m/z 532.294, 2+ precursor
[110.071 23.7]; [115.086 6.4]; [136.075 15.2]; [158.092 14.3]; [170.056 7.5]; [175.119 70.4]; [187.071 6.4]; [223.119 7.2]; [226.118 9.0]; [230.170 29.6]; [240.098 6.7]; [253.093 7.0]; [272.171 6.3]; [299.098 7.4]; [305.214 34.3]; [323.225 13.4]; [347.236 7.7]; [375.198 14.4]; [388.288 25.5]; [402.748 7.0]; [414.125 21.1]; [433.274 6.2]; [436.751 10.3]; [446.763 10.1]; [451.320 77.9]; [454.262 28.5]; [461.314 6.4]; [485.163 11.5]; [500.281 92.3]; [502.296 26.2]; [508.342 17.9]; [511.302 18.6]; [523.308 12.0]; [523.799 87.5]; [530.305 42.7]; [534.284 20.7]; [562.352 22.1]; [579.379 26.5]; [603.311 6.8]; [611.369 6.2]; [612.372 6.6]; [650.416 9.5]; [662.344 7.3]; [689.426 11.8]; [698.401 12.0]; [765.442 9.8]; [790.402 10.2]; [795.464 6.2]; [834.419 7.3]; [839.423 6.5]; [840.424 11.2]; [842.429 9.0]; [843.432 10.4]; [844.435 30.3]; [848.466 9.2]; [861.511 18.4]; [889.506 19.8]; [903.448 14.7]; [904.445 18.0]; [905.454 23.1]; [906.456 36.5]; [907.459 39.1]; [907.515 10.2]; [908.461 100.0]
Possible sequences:
* (tmtpro)-GGDQQVR | good
Modifications: a TMTpro tag on the N-terminus
Backbone bonds with an ion: 4 of 6
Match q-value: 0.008
Measured neutral mass: 1062.573 Da
Order taken from the database: G1-D3
Assigned peaks:
- y1-NH3, 158.092
- y1, 175.119
- cleaved tag, 305.214
- y4, 530.305
- b3, 534.284
- b4, 662.344
- b5, 790.402

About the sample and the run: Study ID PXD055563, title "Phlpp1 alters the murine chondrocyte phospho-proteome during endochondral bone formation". Sample organism: Mus musculus. Sample conditions: material: chondrocytes; extract: total protein (unenriched); fraction: 03. The peptides result from digestion with trypsin. The measurements were made on Orbitrap Fusion Lumos.